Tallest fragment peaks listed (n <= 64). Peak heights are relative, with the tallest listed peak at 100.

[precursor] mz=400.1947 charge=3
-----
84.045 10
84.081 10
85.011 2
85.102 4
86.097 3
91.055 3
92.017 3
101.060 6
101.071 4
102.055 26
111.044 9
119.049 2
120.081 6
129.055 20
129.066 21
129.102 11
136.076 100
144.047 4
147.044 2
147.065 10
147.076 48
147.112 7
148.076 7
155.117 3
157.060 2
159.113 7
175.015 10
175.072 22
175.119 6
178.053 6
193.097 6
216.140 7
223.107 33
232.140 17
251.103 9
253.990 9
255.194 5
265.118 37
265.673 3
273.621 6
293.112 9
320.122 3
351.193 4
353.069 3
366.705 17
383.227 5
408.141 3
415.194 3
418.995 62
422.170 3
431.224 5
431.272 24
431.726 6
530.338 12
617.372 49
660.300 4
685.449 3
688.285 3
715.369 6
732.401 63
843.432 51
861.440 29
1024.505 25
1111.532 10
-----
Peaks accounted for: {"immonium E-18": 84.045, "immonium K-17": 84.081, "immonium Q": 101.071, "immonium E": 102.055, "immonium Y": 136.076, "y1": 175.119, "y3^2": 216.140, "a2": 223.107, "b2": 251.103, "b3-18": 320.122, "y6^2": 366.705, "y7^2": 431.224, "y3": 431.272, "y6-17": 715.369, "y6": 732.401, "y7-18": 843.432, "y7": 861.440, "y9": 1111.532}
Leading candidate: SYSETAEKQR [40%]; or SYSTEAEKQR [35%]
The peaks leave doubt about the order of one residue pair.
Measured neutral mass: 1197.562 Da

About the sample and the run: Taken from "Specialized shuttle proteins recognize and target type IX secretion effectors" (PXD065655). The analysed material came from Flavobacterium johnsoniae. Recorded for this sample: strain: CJ1827 (streptomycin-resistant derivative of ATCC 17061); material: cell lysate; medium: Casitone Yeast Extract (CYE); extract: anti-GFP co-immunoprecipitation after DSSO cross-linking. The peptides come from proteins digested with trypsin. Recorded on Q Exactive Plus. Peaks come from MaxQuant's processed lists, in which most multiply charged fragments are given as 1+.